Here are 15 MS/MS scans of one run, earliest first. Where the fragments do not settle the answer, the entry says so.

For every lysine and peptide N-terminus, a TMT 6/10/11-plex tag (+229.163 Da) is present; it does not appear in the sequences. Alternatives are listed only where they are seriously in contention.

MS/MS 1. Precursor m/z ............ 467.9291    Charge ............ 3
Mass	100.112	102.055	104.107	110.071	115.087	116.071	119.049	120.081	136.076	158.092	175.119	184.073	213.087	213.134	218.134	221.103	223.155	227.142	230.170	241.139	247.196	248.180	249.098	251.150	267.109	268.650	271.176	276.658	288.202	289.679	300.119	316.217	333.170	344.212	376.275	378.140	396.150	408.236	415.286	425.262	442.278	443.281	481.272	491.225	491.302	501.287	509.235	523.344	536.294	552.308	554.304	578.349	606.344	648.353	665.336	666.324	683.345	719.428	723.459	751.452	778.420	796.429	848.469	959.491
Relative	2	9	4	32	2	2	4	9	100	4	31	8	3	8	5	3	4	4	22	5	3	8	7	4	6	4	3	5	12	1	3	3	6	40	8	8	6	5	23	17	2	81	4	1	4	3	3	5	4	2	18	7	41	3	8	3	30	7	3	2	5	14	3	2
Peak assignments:
102.055 imm(E)
110.071 imm(H)
136.076 imm(Y)
158.092 y_1-NH3
175.119 y_1
213.134 y_3++
223.155 int(HI-CO)
230.170 whole tag
249.098 int(EH-H2O)
251.150 int(HI)
267.109 int(EH)
268.650 y_4-H2O++
271.176 y_2-NH3
288.202 y_2
316.217 a_1
333.170 y_5-H2O++
344.212 b_1
378.140 int(EEH-H2O)
396.150 int(EEH)
408.236 y_3-NH3
415.286 a_2
425.262 y_3
443.281 b_2
509.235 int(IEEH)
536.294 y_4-H2O
554.304 y_4
578.349 a_3
606.344 b_3
665.336 y_5-H2O
666.324 y_5-NH3
683.345 y_5
719.428 b_4
778.420 y_6-H2O
796.429 y_6
848.469 b_5
959.491 y_7
Best hit: NVYIEEHIR (very strong)
Elemental formula: C60[13C]4H101N16[15N]O18
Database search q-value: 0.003
Species: Plasmodium falciparum
Order not fixed by the main ion series: none

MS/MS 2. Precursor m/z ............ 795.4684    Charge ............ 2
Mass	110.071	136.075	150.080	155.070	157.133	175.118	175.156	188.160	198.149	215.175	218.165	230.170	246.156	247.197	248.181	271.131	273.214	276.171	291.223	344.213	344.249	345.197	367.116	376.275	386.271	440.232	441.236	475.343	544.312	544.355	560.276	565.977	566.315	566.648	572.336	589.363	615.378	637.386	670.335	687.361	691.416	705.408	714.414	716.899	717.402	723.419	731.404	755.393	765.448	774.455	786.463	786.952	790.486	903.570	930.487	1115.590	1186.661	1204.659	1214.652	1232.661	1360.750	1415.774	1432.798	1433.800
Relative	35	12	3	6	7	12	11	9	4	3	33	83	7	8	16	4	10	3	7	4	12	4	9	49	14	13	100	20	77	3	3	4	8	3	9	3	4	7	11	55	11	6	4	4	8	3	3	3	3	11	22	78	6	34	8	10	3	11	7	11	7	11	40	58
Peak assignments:
230.170 whole tag
376.275 y_1
386.271 b_1
475.343 y_2
572.336 b_3
670.335 b_4-NH3
687.361 b_4
691.416 y_4
786.463 parent-H2O++
786.952 parent-NH3++
790.486 y_5
903.570 y_6
1115.590 b_8
1186.661 a_9
1204.659 y_9
1214.652 b_9
Best hit: RGEDIVSEVK (very strong)
Elemental formula: C63[13C]8H122N16[15N]2O22
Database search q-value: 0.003
Species: Plasmodium falciparum
Order not fixed by the main ion series: G2-E3, S7-E8

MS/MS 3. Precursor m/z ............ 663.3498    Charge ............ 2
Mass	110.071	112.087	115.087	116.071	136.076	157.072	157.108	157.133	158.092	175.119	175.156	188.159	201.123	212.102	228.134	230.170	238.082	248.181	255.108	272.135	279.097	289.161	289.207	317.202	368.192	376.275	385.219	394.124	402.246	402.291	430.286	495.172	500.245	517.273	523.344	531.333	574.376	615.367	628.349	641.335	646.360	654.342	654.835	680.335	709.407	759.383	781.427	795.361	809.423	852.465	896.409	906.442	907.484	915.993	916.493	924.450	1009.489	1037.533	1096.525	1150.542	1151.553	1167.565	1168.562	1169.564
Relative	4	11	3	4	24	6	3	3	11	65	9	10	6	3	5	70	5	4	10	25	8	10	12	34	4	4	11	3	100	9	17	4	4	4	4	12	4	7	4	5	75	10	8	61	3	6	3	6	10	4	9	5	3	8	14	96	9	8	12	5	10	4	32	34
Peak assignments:
112.087 imm(R-NH3)
136.076 imm(Y)
157.108 y_1-H2O
158.092 y_1-NH3
175.119 y_1
228.134 int(IN)
230.170 whole tag
272.135 y_2-NH3
279.097 int(DY)
289.161 y_2
289.207 a_1
317.202 b_1
385.219 y_3-NH3
394.124 int(DYD)
402.246 y_3
402.291 a_2
430.286 b_2
495.172 int(TDYD)
500.245 y_4-NH3
517.273 y_4
531.333 b_3
628.349 b_4-H2O
646.360 b_4
654.342 parent-H2O++
654.835 parent-NH3++
680.335 y_5
781.427 a_5
795.361 y_6
809.423 b_5
896.409 y_7
906.442 b_6-H2O
924.450 b_6
1009.489 y_8
1037.533 b_7
Best hit: SLTDYDINR (very strong)
Elemental formula: C54[13C]4H93N14[15N]O20
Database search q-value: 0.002
Species: Plasmodium falciparum
Order not fixed by the main ion series: none

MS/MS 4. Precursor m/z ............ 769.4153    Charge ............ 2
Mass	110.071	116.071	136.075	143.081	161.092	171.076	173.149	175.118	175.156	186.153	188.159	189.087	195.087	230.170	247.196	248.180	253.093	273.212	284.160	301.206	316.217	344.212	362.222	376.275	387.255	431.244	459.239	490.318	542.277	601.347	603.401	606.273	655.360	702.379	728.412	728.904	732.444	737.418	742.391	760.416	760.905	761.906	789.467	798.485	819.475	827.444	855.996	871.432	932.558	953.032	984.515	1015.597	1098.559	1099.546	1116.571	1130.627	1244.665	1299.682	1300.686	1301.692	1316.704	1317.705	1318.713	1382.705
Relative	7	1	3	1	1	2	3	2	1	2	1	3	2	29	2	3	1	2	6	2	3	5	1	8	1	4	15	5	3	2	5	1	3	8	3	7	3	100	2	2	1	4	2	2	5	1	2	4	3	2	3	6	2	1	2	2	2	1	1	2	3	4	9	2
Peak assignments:
230.170 whole tag
316.217 a_1
344.212 b_1
376.275 y_1
431.244 a_2
459.239 b_2
490.318 y_2
542.277 b_3-CH4SO
603.401 y_3
606.273 b_3
655.360 b_4-CH4SO
732.444 y_4
737.418 parent-CH4SO++
742.391 b_5-CH4SO
760.416 parent-H2O++
760.905 parent-NH3++
819.475 y_5
871.432 b_6-CH4SO
932.558 y_6
984.515 b_7-CH4SO
1015.597 y_7-CH4SO
1098.559 b_8-CH4SO
1130.627 y_8-CH4SO
Best hit: NDM[Oxidation]LSELNK (strong)
Elemental formula: C59[13C]8H114N14[15N]2O22S
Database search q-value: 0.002
Species: Plasmodium falciparum
Order not fixed by the main ion series: none

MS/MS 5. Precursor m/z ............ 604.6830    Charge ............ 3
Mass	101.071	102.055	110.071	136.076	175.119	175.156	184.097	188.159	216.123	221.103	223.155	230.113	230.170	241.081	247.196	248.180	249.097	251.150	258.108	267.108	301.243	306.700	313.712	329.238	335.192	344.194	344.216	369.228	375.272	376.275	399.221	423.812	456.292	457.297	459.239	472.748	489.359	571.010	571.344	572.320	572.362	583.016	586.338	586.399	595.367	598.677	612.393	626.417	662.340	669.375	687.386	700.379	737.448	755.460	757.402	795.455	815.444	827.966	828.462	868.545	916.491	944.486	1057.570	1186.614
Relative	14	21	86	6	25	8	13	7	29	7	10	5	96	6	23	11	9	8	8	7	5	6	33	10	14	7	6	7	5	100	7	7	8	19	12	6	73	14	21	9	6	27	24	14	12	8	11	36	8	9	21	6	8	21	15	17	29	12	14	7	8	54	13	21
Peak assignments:
101.071 imm(Q)
102.055 imm(E)
110.071 imm(H)
223.155 int(HI-CO)
230.113 int(TQ)
230.170 whole tag
249.097 int(EH-H2O)
251.150 int(HI)
258.108 int(QE)
267.108 int(EH)
301.243 a_1
313.712 y_3++
329.238 b_1
369.228 y_4-H2O++
376.275 y_1
457.297 b_2
489.359 y_2
586.338 b_3
598.677 parent-H2O+++
626.417 y_3
662.340 b_9++
669.375 b_4-H2O
687.386 b_4
737.448 y_4-H2O
755.460 y_4
815.444 b_5
868.545 y_5
916.491 a_6
944.486 b_6
1057.570 b_7
1186.614 b_8
Best hit: VQETQEIEHIK (very strong)
Elemental formula: C74[13C]8H136N18[15N]2O25
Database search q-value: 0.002
Species: Plasmodium falciparum
Order not fixed by the main ion series: none

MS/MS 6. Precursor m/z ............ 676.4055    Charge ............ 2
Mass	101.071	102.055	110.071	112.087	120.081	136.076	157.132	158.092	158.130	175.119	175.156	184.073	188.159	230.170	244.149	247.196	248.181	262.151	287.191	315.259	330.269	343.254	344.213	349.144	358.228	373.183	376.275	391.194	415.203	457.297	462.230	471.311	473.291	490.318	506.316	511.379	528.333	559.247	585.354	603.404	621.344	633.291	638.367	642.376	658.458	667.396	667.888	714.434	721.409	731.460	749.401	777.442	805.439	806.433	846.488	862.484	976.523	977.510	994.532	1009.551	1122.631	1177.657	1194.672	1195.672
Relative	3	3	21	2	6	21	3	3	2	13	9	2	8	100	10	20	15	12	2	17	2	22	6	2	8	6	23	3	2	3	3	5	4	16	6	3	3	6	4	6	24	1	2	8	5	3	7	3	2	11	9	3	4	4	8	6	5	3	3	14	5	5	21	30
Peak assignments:
101.071 imm(Q)
136.076 imm(Y)
230.170 whole tag
315.259 a_1
343.254 b_1
376.275 y_1
473.291 y_2-NH3
490.318 y_2
506.316 b_2
603.404 y_3
621.344 b_3
667.396 parent-H2O++
667.888 parent-NH3++
714.434 y_4-NH3
721.409 a_4
731.460 y_4
749.401 b_4
846.488 y_5
862.484 b_5
976.523 b_6
1009.551 y_6
Best hit: IYDQINK (weak); else LYDQINK (weak)

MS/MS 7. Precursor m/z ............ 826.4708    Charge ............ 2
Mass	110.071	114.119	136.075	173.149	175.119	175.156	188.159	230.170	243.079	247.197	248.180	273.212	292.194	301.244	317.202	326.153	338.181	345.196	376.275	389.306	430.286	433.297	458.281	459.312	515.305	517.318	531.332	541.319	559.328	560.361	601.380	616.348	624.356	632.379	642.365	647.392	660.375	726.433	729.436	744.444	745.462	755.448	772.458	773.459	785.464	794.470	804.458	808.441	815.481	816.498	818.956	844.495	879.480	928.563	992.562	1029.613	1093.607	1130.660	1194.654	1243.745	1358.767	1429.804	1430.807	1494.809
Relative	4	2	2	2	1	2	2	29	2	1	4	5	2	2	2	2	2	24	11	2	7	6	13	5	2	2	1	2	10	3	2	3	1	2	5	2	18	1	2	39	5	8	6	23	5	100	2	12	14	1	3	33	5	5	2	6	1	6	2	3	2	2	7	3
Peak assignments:
230.170 whole tag
317.202 a_1
345.196 b_1
376.275 y_1
430.286 a_2
458.281 b_2
459.312 y_2-CH4SO
531.332 a_3
541.319 b_3-H2O
559.328 b_3
560.361 y_3-CH4SO
624.356 y_3
632.379 a_4
642.365 b_4-H2O
647.392 y_4-CH4SO
660.375 b_4
744.444 y_5-CH4SO
745.462 a_5
755.448 b_5-H2O
773.459 b_5
794.470 parent-CH4SO++
808.441 y_5
815.481 y_6-CH4SO
816.498 a_6
844.495 b_6
879.480 y_6
928.563 y_7-CH4SO
992.562 y_7
1029.613 y_8-CH4SO
1093.607 y_8
1130.660 y_9-CH4SO
1194.654 y_9
1243.745 y_10-CH4SO
Best hit: DITTLAPSTM[Oxidation]K (very strong)
Elemental formula: C66[13C]8H128N14[15N]2O23S
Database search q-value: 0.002
Species: Plasmodium falciparum
Order not fixed by the main ion series: P7-S8, T9-M10

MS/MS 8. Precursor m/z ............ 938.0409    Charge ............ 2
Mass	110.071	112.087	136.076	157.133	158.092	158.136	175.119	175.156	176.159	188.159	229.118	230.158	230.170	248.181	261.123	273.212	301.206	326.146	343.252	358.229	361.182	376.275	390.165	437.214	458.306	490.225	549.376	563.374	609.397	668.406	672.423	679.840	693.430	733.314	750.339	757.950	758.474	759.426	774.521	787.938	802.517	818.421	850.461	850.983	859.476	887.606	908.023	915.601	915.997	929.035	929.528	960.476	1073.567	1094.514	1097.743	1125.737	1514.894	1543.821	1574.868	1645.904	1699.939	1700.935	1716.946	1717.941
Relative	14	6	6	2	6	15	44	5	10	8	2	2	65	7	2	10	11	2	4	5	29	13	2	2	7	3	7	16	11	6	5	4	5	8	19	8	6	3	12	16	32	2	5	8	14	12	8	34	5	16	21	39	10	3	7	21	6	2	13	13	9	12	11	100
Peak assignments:
112.087 imm(R-NH3)
136.076 imm(Y)
158.092 y_1-NH3
175.119 y_1
230.170 whole tag
261.123 int(PY)
273.212 a_1
301.206 b_1
358.229 b_2
361.182 y_3
390.165 int(PYE)
490.225 y_4
563.374 b_7++
693.430 b_9++
733.314 y_6-NH3
750.339 y_6
757.950 b_10++
759.426 y_11++
774.521 a_4
787.938 y_12++
802.517 b_4
850.983 b_12++
887.606 a_5
915.601 b_5
929.035 parent-H2O++
929.528 parent-NH3++
960.476 y_8
1073.567 y_9
1097.743 a_7
1125.737 b_7
1514.894 b_10
1574.868 y_12
Best hit: AGSKIPLPYEGER (very strong)
Elemental formula: C79[13C]8H141N19[15N]2O24
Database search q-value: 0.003
Species: Plasmodium falciparum
Order not fixed by the main ion series: S3-K4, P6-L7, P8-Y9, G11-E12

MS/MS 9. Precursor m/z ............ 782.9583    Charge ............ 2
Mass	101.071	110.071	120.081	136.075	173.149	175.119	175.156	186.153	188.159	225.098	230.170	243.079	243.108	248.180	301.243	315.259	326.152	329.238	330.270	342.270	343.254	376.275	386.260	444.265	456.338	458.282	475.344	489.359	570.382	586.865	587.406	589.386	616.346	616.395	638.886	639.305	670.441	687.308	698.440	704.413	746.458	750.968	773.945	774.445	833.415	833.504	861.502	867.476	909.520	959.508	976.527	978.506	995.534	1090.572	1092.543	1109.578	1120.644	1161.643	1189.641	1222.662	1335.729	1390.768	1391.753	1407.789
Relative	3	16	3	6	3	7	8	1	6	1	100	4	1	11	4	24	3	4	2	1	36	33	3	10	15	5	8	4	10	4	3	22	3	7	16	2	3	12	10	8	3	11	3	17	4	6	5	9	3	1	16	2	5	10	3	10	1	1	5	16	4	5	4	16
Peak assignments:
101.071 imm(Q)
136.075 imm(Y)
230.170 whole tag
243.108 int(NQ)
315.259 a_1
343.254 b_1
376.275 y_1
456.338 b_2
475.344 y_2
570.382 b_3
589.386 y_3
670.441 a_4
698.440 b_4
704.413 y_4
773.945 parent-H2O++
774.445 parent-NH3++
833.504 a_5
861.502 b_5
867.476 y_5
959.508 b_6-NH3
976.527 b_6
978.506 y_6-NH3
995.534 y_6
1090.572 b_7
1092.543 y_7-NH3
1109.578 y_7
1161.643 a_8
1189.641 b_8
1222.662 y_8
Best hit: ILNQYDNVK (very strong)
Elemental formula: C65[13C]8H119N15[15N]2O20
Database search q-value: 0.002
Species: Plasmodium falciparum
Order not fixed by the main ion series: none

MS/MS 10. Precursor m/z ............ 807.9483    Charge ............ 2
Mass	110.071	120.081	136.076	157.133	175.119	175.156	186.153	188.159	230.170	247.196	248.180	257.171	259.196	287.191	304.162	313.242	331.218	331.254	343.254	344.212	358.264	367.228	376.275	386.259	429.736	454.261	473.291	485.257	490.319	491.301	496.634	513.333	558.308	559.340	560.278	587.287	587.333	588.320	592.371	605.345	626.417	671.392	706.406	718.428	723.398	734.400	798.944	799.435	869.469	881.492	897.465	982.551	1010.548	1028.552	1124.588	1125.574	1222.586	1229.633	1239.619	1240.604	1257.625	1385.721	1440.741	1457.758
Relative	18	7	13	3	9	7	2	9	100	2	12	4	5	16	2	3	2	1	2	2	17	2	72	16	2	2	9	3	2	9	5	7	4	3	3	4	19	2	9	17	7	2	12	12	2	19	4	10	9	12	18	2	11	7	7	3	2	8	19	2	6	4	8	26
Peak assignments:
120.081 imm(F)
136.076 imm(Y)
230.170 whole tag
259.196 a_1
287.191 b_1
358.264 a_2
376.275 y_1
386.259 b_2
473.291 b_3
491.301 y_2
559.340 a_4
587.333 b_4
588.320 y_3-NH3
605.345 y_3
706.406 a_5
718.428 y_4
734.400 b_5
798.944 parent-H2O++
799.435 parent-NH3++
869.469 a_6
881.492 y_5
897.465 b_6
982.551 a_7
1010.548 b_7
1028.552 y_6
1124.588 b_8
1125.574 y_7-NH3
1222.586 b_9-NH3
1229.633 y_8
1239.619 b_9
Best hit: GVSNFYINDK (very strong)
Elemental formula: C68[13C]8H117N15[15N]2O21
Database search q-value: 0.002
Species: Plasmodium falciparum
Order not fixed by the main ion series: none

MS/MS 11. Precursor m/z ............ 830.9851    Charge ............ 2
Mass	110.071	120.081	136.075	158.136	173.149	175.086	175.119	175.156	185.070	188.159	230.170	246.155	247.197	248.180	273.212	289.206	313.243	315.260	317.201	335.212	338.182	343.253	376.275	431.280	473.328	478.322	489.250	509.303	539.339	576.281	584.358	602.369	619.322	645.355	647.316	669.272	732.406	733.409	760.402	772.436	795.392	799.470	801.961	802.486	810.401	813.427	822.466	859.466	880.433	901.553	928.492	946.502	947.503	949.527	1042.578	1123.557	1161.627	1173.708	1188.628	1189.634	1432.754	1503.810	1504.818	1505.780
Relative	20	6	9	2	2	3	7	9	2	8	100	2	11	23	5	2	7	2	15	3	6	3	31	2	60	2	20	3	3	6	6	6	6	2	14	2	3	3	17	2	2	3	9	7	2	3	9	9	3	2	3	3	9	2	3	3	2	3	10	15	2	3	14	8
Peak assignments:
230.170 whole tag
289.206 a_1
317.201 b_1
376.275 y_1
473.328 y_2
489.250 b_3
576.281 b_4
584.358 y_3-H2O
602.369 y_3
619.322 a_5
647.316 b_5
732.406 a_6
760.402 b_6
802.486 y_5
822.466 parent-NH3++
859.466 b_7
901.553 y_6
928.492 b_8-H2O
946.502 b_8
1188.628 b_10
Best hit: SGDSALVSLEPK (very strong)
Elemental formula: C67[13C]8H127N15[15N]2O24
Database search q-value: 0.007
Species: Plasmodium falciparum
Order not fixed by the main ion series: G2-D3

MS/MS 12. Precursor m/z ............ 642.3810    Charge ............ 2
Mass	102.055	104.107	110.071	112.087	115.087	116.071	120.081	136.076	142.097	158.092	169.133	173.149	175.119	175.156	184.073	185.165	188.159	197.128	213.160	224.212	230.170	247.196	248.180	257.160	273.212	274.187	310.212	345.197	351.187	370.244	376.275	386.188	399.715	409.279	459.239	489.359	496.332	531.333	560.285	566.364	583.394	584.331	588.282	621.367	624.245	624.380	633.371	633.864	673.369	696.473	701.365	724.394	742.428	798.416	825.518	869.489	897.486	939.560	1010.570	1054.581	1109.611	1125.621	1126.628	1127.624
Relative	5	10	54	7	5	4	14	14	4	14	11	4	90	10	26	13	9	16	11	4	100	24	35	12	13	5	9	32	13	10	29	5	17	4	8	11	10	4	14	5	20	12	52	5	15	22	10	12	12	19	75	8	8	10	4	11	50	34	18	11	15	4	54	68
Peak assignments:
102.055 imm(E)
112.087 imm(R-NH3)
158.092 y_1-NH3
175.119 y_1
230.170 whole tag
257.160 y_2-NH3
274.187 y_2
310.212 int(LPV)
345.197 b_1
370.244 y_3-NH3
409.279 int(PVLV)
459.239 b_2
560.285 a_3
566.364 y_5-NH3
583.394 y_5
588.282 b_3
633.371 parent-H2O++
633.864 parent-NH3++
673.369 a_4
696.473 y_6
701.365 b_4
798.416 b_5
825.518 y_7
869.489 a_6
897.486 b_6
939.560 y_8
1010.570 b_7
Best hit: DNELPVLVR (very strong)
Elemental formula: C54[13C]4H99N14[15N]O17
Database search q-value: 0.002
Species: Plasmodium falciparum
Order not fixed by the main ion series: none

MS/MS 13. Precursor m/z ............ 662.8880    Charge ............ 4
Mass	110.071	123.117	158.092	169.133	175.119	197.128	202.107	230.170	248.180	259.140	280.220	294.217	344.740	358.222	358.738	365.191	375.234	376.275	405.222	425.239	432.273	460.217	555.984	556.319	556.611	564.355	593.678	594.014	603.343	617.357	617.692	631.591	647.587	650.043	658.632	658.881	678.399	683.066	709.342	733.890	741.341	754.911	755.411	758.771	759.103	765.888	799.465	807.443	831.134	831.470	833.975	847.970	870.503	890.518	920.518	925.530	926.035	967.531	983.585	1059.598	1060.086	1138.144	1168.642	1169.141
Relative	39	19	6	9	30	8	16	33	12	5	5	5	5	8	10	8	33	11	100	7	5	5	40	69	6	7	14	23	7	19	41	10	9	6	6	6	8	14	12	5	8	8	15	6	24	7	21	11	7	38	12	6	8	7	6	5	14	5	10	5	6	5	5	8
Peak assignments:
158.092 y_1-NH3
175.119 y_1
230.170 whole tag
259.140 y_2-NH3
294.217 b_1++
358.738 b_2++
375.234 y_3
425.239 int(PVID)
432.273 b_3++
555.984 b_8+++
556.319 b_8+++ 13C
593.678 b_9+++
594.014 b_9+++ 13C
603.343 y_5
617.357 b_10+++
617.692 b_10+++ 13C
658.632 parent-NH3++++
658.881 parent-NH3++++ 13C
758.771 b_14+++
799.465 y_7
870.503 y_8
925.530 b_10++
983.585 y_9
Best hit: KEFSENKDIAPVIDVTR (very strong)
Elemental formula: C110[13C]12H201N26[15N]3O35
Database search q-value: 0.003
Species: Plasmodium falciparum
Order not fixed by the main ion series: S4-D8, P11-V12, I13-D14, V15-T16

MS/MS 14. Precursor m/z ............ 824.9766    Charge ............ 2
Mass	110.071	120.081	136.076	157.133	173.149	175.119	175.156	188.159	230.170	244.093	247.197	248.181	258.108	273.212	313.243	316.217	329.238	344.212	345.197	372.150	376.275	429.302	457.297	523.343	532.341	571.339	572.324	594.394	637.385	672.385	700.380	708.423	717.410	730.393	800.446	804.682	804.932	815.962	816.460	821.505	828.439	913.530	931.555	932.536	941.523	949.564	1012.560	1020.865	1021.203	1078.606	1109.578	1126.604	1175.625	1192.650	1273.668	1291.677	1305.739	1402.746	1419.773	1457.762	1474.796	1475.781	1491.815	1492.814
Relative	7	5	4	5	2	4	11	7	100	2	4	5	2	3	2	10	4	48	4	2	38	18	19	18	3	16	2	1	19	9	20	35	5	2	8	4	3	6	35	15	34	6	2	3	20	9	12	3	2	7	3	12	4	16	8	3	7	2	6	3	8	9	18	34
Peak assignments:
120.081 imm(F)
230.170 whole tag
244.093 int(NE)
258.108 int(EQ)
316.217 a_1
344.212 b_1
372.150 int(NEQ)
376.275 y_1
429.302 a_2
457.297 b_2
523.343 y_2
571.339 b_3
637.385 y_3
672.385 a_4
700.380 b_4
708.423 y_4
800.446 a_5
815.962 parent-H2O++
816.460 parent-NH3++
821.505 y_5
828.439 b_5
913.530 a_6
932.536 y_6-NH3
941.523 b_6
949.564 y_6
1012.560 b_7
1078.606 y_7
1109.578 b_8-NH3
1126.604 b_8
1175.625 y_8-NH3
1192.650 y_8
1273.668 b_9
1305.739 y_9
Best hit: NINEQIANFK (very strong)
Elemental formula: C68[13C]8H123N17[15N]2O21
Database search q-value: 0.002
Species: Plasmodium falciparum
Order not fixed by the main ion series: none

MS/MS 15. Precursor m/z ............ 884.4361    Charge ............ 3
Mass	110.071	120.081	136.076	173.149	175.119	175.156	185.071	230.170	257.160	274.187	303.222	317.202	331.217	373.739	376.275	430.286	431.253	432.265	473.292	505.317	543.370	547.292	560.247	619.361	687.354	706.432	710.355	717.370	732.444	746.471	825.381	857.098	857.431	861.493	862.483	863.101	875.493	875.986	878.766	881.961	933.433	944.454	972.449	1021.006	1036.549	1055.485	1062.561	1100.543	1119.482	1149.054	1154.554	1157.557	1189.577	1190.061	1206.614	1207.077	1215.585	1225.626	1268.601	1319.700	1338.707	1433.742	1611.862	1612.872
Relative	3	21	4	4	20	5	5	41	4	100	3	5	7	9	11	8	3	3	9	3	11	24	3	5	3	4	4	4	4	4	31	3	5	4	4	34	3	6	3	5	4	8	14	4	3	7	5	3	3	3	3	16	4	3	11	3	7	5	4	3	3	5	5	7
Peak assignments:
120.081 imm(F)
136.076 imm(Y)
175.119 y_1
230.170 whole tag
257.160 y_2-NH3
274.187 y_2
303.222 a_1
331.217 b_1
373.739 y_4++
431.253 y_5++
432.265 b_2
473.292 int(DK)
547.292 b_3
710.355 b_4
717.370 y_10++
746.471 y_4
825.381 b_5
861.493 y_5
863.101 parent-CH4SO+++
878.766 parent-NH3+++
944.454 a_6
972.449 b_6
1055.485 b_7-CH4SO
1119.482 b_7
1154.554 b_8-CH4SO
1206.614 y_8
1268.601 b_9-CH4SO
1319.700 y_9
1433.742 y_10
Best hit: TTDYDFM[Oxidation]VNISEEDKDVR (very strong)
Elemental formula: C108[13C]8H181N25[15N]2O41S
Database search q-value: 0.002
Species: Plasmodium falciparum
Order not fixed by the main ion series: S11-E13, K15-D16

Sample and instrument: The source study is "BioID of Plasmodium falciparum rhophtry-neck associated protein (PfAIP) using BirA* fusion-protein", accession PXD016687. The material is from Plasmodium falciparum. The study characterises the rhoptry protein ARO and its interacting protein AIP in Plasmodium falciparum and their role in red blood cell invasion. Proximity biotinylation (DiQ-BioID) was used: parasites expressing PfAIP-2xFKBP-GFP and a mCherry-FRB-BirA* ligase were split into rapalog-treated and untreated cultures, biotinylated proteins were enriched and compared by TMT labelling. Schizont-stage infected erythrocytes purified, lysed; streptavidin pull-down of biotinylated proteins, on-bead trypsin digestion, TMT6plex labelling and pooling; nanoLC C18 (HSS T3), Q Exactive Plus, positive DDA. Sample details: material: schizont-infected erythrocytes; genotype: PfAIP-2xFKBP-GFP with mCherry-FRB-BirA* ligase; extract: streptavidin enrichment of biotinylated proteins; method: TMT labelling, nanoLC-MS/MS Q Exactive Plus, positive DDA; mixed samples: rapalog-treated and untreated. Enzyme used for proteolysis: trypsin.